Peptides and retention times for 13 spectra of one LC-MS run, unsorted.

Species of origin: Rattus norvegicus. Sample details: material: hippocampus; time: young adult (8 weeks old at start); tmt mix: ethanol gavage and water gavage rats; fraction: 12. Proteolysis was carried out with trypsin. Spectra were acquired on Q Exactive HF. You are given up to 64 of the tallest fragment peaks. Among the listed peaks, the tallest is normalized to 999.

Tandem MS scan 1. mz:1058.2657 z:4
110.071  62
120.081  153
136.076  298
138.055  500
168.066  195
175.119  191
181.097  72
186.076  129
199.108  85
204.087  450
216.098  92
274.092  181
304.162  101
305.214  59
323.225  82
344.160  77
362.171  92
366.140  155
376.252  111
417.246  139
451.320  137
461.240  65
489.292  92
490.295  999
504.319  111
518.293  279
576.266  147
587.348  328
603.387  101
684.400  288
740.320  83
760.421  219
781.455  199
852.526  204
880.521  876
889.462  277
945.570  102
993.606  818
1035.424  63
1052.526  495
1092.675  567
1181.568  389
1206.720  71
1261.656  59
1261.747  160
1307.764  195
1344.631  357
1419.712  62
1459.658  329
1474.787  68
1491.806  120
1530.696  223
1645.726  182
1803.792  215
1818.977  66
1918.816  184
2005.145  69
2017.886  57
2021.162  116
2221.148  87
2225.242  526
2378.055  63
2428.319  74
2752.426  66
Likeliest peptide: [TMTpro]-ANPPPVLVNTDSLETPTYVNGTDADYEYEEITLER
Posterior probability: 0.99
Explained peaks: 136.076: immonium Y, 175.119: y1, 181.097: int. TP-H2O, 199.108: int. TP, 216.098: int. NT, 304.162: y2, 305.214: cleaved tag, 344.160: int. PTY-H2O, 362.171: int. PTY, 376.252: b1, 417.246: y3, 461.240: int. PTYV, 490.295: b2, 504.319: int. PPPVL, 518.293: y4, 587.348: b3, 603.387: int. PPPVLV, 684.400: b4, 760.421: y6, 781.455: b5, 852.526: a6, 880.521: b6, 889.462: y7, 993.606: b7, 1052.526: y8, 1092.675: b8, 1181.568: y9, 1206.720: b9, 1307.764: b10, 1344.631: y10, 1459.658: y11, 1491.806: b12-H2O, 1530.696: y12, 1645.726: y13, 1803.792: y15, 2378.055: y20
Retention time: 95.9 min

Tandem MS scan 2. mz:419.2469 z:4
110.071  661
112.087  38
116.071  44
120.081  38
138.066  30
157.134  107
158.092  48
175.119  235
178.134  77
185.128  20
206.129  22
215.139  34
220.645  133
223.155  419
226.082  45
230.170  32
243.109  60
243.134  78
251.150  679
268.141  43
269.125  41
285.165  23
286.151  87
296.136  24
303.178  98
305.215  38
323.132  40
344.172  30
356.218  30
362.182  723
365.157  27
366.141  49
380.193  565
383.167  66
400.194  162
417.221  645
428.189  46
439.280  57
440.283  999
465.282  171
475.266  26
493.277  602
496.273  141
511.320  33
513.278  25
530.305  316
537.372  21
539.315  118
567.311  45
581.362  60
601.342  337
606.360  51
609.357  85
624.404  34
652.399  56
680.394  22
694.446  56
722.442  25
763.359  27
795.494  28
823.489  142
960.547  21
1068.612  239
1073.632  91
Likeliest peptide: [TMTpro]-HLEIIYAINQR
Posterior probability: 0.99
Explained peaks: 110.071: immonium H, 112.087: immonium R-NH3, 158.092: y1-NH3, 175.119: y1, 285.165: y2-H2O, 286.151: y2-NH3, 303.178: y2, 305.215: cleaved tag, 356.218: int. LEI, 400.194: y3-NH3, 417.221: y3, 513.278: y4-NH3, 530.305: y4, 601.342: y5, 1073.632: b6
Retention time: 52.2 min

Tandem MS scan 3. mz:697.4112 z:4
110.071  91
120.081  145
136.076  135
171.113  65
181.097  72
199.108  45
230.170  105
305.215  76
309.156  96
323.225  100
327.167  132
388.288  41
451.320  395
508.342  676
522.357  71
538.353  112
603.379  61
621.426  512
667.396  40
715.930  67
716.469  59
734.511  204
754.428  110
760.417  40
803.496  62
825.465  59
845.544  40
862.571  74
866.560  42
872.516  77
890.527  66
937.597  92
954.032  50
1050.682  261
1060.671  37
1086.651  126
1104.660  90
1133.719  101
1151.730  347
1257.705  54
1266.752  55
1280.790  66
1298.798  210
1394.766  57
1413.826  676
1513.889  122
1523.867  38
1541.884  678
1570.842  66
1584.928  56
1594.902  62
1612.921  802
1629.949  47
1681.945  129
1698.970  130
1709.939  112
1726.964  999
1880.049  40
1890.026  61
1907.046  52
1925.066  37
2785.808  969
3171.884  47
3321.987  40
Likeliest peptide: [TMTpro]-K[TMTpro]EALTFDQANPTQILGK[TMTpro]
Posterior probability: 0.99
Explained peaks: 120.081: immonium F, 171.113: int. LG, 181.097: int. PT-H2O, 199.108: int. PT, 305.215: cleaved tag, 309.156: int. PTQ-H2O, 327.167: int. PTQ, 451.320: y1, 508.342: y2, 621.426: y3, 734.511: y4, 845.544: y5-NH3, 862.571: y5, 866.560: b2, 937.597: b3, 954.032: b12-H2O 2+, 1050.682: b4, 1060.671: y7, 1133.719: b5-H2O, 1151.730: b5, 1280.790: b6-H2O, 1298.798: b6, 1413.826: b7, 1513.889: a8, 1523.867: b8-H2O, 1541.884: b8, 1584.928: a9, 1594.902: b9-H2O, 1612.921: b9, 1698.970: a10, 1709.939: b10-NH3, 1726.964: b10, 1907.046: b12-H2O, 1925.066: b12
Retention time: 79.2 min

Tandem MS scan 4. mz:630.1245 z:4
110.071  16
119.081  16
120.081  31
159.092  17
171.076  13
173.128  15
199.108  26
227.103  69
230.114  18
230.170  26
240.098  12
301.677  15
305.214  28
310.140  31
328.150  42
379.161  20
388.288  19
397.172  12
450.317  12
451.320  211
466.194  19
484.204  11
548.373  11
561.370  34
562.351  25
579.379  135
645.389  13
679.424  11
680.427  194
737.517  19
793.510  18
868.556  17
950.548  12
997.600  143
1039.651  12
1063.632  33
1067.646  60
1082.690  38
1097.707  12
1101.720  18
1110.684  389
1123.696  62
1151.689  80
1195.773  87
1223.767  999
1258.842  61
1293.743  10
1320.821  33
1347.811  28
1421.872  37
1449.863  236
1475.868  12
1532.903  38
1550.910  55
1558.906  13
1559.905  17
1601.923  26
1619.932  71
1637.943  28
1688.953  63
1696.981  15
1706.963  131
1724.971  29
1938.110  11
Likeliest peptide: [TMTpro]-K[TMTpro]MELLPETSSLTQK[TMTpro]
Posterior probability: 0.99
Explained peaks: 199.108: int. PE-CO, 227.103: int. PE, 230.114: int. TQ, 305.214: cleaved tag, 310.140: int. PET-H2O, 328.150: int. PET, 451.320: y1, 561.370: y2-H2O, 562.351: y2-NH3, 579.379: y2, 680.427: y3, 737.517: b1, 793.510: y4, 868.556: b2, 950.548: y6-NH3, 997.600: b3, 1082.690: a4, 1110.684: b4, 1195.773: a5, 1223.767: b5, 1320.821: b6, 1421.872: a7, 1449.863: b7, 1532.903: b8-H2O, 1550.910: b8, 1619.932: b9-H2O, 1637.943: b9, 1696.981: a10, 1706.963: b10-H2O, 1724.971: b10
Retention time: 73.1 min

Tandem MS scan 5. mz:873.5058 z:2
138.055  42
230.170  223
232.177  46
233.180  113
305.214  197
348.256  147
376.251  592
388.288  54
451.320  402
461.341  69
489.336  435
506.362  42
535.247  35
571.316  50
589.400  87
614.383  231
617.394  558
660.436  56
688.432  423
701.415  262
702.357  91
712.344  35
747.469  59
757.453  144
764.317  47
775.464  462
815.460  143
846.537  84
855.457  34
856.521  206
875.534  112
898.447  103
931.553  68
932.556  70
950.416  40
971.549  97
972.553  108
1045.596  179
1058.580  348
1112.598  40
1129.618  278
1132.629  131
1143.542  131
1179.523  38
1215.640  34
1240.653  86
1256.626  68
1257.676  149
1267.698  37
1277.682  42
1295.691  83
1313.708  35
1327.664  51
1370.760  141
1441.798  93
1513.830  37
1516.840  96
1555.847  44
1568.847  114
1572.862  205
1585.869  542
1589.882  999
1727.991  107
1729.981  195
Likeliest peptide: [TMTpro]-ALQASVGNSYK[TMTpro]
Posterior probability: 0.99
Explained peaks: 305.214: cleaved tag, 348.256: a1, 376.251: b1, 451.320: y1, 461.341: a2, 489.336: b2, 589.400: a3, 614.383: y2, 617.394: b3, 660.436: a4, 688.432: b4, 701.415: y3, 747.469: a5, 757.453: b5-H2O, 775.464: b5, 815.460: y4, 855.457: y5-NH3, 856.521: b6-H2O, 931.553: b7, 932.556: b7 13C, 971.549: y6, 972.553: y6 13C, 1045.596: b8, 1058.580: y7, 1112.598: y8-NH3, 1129.618: y8, 1132.629: b9, 1240.653: y9-NH3, 1257.676: y9, 1267.698: a10, 1277.682: b10-H2O, 1295.691: b10, 1370.760: y10
Retention time: 55.8 min

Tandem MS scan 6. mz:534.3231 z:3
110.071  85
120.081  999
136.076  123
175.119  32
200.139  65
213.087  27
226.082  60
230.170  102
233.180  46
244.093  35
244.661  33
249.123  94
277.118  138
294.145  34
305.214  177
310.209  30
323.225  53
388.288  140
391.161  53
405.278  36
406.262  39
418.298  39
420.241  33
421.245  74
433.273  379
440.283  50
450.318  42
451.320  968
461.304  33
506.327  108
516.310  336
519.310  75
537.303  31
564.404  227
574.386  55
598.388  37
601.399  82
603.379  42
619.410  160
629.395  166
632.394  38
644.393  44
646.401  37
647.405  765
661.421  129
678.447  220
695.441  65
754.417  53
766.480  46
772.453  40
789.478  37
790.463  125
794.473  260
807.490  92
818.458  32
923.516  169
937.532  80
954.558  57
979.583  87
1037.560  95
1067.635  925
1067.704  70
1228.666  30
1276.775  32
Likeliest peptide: [TMTpro]-QTIFENLK[TMTpro]
Posterior probability: 0.99
Explained peaks: 120.081: immonium F, 226.082: int. EN-H2O, 244.093: int. EN, 249.123: int. FE-CO, 277.118: int. FE, 305.214: cleaved tag, 391.161: int. FEN, 405.278: a1, 433.273: b1, 451.320: y1, 506.327: a2, 516.310: b2-H2O, 564.404: y2, 619.410: a3, 629.395: b3-H2O, 647.405: b3, 661.421: y3-NH3, 678.447: y3, 766.480: a4, 789.478: y4-H2O, 790.463: y4-NH3, 794.473: b4, 807.490: y4, 923.516: b5, 937.532: y5-NH3, 954.558: y5, 1037.560: b6, 1067.635: y6
Retention time: 74.3 min

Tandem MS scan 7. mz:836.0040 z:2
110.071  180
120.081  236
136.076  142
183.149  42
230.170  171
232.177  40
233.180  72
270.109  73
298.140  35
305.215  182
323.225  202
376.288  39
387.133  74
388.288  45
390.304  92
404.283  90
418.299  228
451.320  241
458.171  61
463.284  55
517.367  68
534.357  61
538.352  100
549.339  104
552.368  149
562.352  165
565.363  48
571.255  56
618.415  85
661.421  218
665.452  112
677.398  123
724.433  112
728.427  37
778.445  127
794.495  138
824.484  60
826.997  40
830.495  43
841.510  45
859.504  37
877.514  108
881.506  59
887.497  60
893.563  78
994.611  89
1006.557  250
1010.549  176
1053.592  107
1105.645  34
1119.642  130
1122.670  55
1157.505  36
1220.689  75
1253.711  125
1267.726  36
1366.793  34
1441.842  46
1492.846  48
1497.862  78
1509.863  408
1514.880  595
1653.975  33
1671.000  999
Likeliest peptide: [TMTpro]-IMQTVEITK[TMTpro]
Posterior probability: 0.99
Explained peaks: 305.215: cleaved tag, 390.304: a1, 418.299: b1, 451.320: y1, 534.357: y2-H2O, 549.339: b2, 552.368: y2, 665.452: y3, 677.398: b3, 778.445: b4, 794.495: y4, 826.997: prec-H2O 2+, 859.504: b5-H2O, 877.514: b5, 893.563: y5, 994.611: y6, 1006.557: b6, 1105.645: y7-NH3, 1119.642: b7, 1122.670: y7, 1220.689: b8, 1253.711: y8, 1671.000: prec
Retention time: 74.8 min

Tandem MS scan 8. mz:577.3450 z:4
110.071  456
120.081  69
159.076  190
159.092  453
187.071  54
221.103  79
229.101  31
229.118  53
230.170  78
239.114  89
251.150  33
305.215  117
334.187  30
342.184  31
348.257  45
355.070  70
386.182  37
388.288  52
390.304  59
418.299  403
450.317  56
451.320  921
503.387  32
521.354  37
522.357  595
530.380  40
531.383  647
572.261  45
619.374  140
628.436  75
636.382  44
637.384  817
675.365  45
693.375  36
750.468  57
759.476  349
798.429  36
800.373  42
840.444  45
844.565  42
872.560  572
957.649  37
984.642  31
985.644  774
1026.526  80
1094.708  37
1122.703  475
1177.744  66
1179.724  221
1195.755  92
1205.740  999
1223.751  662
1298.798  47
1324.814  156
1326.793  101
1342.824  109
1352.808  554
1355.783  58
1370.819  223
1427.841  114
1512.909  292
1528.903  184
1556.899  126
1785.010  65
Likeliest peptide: [TMTpro]-LLPMLIHTFWIDAK[TMTpro]
Posterior probability: 0.99
Explained peaks: 110.071: immonium H, 120.081: immonium F, 159.076: int. DA-CO, 159.092: immonium W, 187.071: int. DA, 221.103: int. HT-H2O, 229.101: int. PM, 229.118: int. ID, 239.114: int. HT, 251.150: int. IH, 305.215: cleaved tag, 342.184: int. LPM, 386.182: int. HTF, 390.304: a1, 418.299: b1, 451.320: y1, 503.387: a2, 522.357: y2, 531.383: b2, 572.261: int. HTFW, 619.374: y3-H2O, 628.436: b3, 637.384: y3, 693.375: int. PMLIHT, 750.468: y4, 759.476: b4, 844.565: a5, 872.560: b5, 957.649: a6, 985.644: b6, 1094.708: a7, 1122.703: b7, 1195.755: a8, 1205.740: b8-H2O, 1223.751: b8, 1342.824: a9, 1352.808: b9-H2O, 1370.819: b9, 1528.903: a10, 1556.899: b10, 1785.010: b12
Retention time: 104.2 min

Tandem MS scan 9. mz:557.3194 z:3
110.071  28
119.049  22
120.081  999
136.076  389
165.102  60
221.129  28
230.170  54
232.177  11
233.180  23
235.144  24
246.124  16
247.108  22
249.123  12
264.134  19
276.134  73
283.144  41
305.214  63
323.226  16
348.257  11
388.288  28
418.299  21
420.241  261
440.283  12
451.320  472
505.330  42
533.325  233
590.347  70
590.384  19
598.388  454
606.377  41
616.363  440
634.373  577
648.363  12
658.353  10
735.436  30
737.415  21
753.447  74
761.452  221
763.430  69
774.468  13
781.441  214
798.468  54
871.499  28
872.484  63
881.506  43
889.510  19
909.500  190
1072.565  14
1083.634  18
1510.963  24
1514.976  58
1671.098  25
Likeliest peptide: [TMTpro]-DITFQYFK[TMTpro]
Posterior probability: 0.99
Explained peaks: 120.081: immonium F, 136.076: immonium Y, 221.129: int. TF-CO, 249.123: int. TF, 276.134: int. FQ, 305.214: cleaved tag, 420.241: b1, 451.320: y1, 505.330: a2, 533.325: b2, 598.388: y2, 606.377: a3, 616.363: b3-H2O, 634.373: b3, 753.447: a4, 761.452: y3, 763.430: b4-H2O, 781.441: b4, 871.499: y4-H2O, 872.484: y4-NH3, 881.506: a5, 889.510: y4, 909.500: b5, 1072.565: b6
Retention time: 83.1 min

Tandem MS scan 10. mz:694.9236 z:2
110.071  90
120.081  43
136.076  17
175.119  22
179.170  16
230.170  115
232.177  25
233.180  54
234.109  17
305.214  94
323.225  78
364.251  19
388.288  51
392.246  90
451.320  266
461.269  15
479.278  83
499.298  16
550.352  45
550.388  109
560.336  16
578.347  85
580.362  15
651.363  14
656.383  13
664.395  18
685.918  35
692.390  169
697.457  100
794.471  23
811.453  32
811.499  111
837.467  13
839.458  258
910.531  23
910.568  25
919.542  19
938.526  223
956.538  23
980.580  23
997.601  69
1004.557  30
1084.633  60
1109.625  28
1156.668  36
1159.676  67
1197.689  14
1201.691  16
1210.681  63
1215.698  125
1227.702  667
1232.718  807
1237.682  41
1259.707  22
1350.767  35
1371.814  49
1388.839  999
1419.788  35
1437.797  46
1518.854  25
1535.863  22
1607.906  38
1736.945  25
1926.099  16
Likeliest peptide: [TMTpro]-SSVNFVK[TMTpro]
Posterior probability: 0.99
Explained peaks: 120.081: immonium F, 305.214: cleaved tag, 364.251: a1, 392.246: b1, 451.320: y1, 461.269: b2-H2O, 479.278: b2, 499.298: y6 2+, 550.352: a3, 550.388: y2, 560.336: b3-H2O, 578.347: b3, 664.395: a4, 685.918: prec-H2O 2+, 692.390: b4, 697.457: y3, 794.471: y4-NH3, 811.499: y4, 839.458: b5, 910.531: a6, 910.568: y5, 938.526: b6, 980.580: y6-NH3, 997.601: y6, 1388.839: prec
Retention time: 56.8 min

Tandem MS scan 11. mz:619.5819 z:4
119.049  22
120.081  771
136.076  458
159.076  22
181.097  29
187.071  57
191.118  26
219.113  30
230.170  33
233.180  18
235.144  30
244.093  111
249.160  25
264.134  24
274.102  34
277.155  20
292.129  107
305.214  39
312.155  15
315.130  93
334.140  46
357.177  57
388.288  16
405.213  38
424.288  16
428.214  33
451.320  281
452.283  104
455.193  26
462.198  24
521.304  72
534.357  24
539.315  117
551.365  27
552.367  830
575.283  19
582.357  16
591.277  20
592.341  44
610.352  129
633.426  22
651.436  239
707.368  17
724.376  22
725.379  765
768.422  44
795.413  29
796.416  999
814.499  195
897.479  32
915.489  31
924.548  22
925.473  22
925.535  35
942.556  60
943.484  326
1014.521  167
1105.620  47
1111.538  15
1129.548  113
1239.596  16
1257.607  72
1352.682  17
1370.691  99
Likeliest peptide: [TMTpro]-FSADAFADQLYQYVTK[TMTpro]
Posterior probability: 0.99
Explained peaks: 120.081: immonium F, 136.076: immonium Y, 159.076: int. SA, 187.071: int. AD, 191.118: int. AF-CO, 219.113: int. AF, 244.093: int. DQ, 249.160: int. LY-CO, 264.134: int. YQ-CO, 274.102: int. SAD, 277.155: int. LY, 292.129: int. YQ, 305.214: cleaved tag, 315.130: int. ADQ, 334.140: int. DAF, 357.177: int. DQL, 405.213: int. QLY, 424.288: a1, 428.214: int. ADQL, 451.320: y1, 452.283: b1, 455.193: int. YQY, 462.198: int. FADQ, 521.304: b2-H2O, 534.357: y2-H2O, 539.315: b2, 552.367: y2, 582.357: a3, 592.341: b3-H2O, 610.352: b3, 633.426: y3-H2O, 651.436: y3, 707.368: b4-H2O, 725.379: b4, 768.422: a5, 796.416: b5, 814.499: y4, 915.489: a6, 924.548: y5-H2O, 925.473: b6-H2O, 925.535: y5-NH3, 942.556: y5, 943.484: b6, 1014.521: b7, 1105.620: y6, 1111.538: b8-H2O, 1129.548: b8, 1239.596: b9-H2O, 1257.607: b9, 1352.682: b10-H2O, 1370.691: b10
Retention time: 101.0 min

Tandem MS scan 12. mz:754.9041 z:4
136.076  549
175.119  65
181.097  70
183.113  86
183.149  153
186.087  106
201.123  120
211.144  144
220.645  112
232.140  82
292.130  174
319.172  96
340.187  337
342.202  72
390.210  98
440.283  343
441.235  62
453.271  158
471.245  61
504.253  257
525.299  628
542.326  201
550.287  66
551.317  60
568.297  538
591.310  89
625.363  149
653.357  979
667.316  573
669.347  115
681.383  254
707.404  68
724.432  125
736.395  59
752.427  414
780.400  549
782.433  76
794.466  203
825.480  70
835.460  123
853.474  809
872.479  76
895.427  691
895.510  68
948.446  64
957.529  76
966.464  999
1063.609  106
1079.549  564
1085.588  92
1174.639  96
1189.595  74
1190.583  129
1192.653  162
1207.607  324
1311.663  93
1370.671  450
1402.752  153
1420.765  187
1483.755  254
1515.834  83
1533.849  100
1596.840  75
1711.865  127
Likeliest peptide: [TMTpro]-YGQVTPLEIDILYQLADLYNASGR
Posterior probability: 0.99
Explained peaks: 136.076: immonium Y, 175.119: y1, 183.113: int. VT-H2O, 183.149: int. PL-CO, 186.087: int. GQ, 201.123: int. VT, 211.144: int. PL, 232.140: y2, 292.130: int. YQ, 319.172: y3, 340.187: int. PLE, 342.202: int. IDI, 390.210: y4, 440.283: a1, 441.235: int. TPLE, 453.271: int. PLEI, 471.245: int. LEID, 504.253: y5, 525.299: b2, 568.297: int. PLEID, 625.363: a3, 653.357: b3, 667.316: y6, 681.383: int. PLEIDI, 724.432: a4, 752.427: b4, 780.400: y7, 825.480: a5, 835.460: b5-H2O, 853.474: b5, 895.427: y8, 948.446: y9-H2O, 966.464: y9, 1063.609: b7, 1079.549: y10, 1174.639: b8-H2O, 1189.595: y11-H2O, 1190.583: y11-NH3, 1192.653: b8, 1207.607: y11, 1370.671: y12, 1402.752: b10-H2O, 1420.765: b10, 1483.755: y13, 1515.834: b11-H2O, 1533.849: b11, 1596.840: y14, 1711.865: y15
Retention time: 103.3 min

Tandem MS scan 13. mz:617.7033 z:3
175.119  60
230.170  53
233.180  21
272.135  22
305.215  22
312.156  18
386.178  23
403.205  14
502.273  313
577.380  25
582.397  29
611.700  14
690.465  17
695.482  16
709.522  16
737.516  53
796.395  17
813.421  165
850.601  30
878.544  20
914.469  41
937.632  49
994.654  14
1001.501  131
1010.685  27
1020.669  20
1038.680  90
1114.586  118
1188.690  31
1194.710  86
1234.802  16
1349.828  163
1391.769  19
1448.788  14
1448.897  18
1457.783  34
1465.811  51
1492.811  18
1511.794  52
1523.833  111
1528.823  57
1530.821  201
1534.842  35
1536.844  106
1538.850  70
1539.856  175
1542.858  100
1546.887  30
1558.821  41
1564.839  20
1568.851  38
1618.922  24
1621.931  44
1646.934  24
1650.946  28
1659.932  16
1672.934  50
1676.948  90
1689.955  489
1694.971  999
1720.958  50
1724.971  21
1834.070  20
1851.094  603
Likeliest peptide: [TMTpro]-K[TMTpro]ISTPVDVNNR
Posterior probability: 0.99
Explained peaks: 175.119: y1, 272.135: y2-NH3, 305.215: cleaved tag, 312.156: int. PVD, 386.178: y3-NH3, 403.205: y3, 502.273: y4, 611.700: prec-H2O 3+, 709.522: a1, 737.516: b1, 796.395: y7-NH3, 813.421: y7, 850.601: b2, 914.469: y8, 937.632: b3, 1001.501: y9, 1010.685: a4, 1020.669: b4-H2O, 1038.680: b4, 1114.586: y10, 1234.802: b6, 1349.828: b7, 1448.897: b8, 1851.094: prec
Retention time: 45.7 min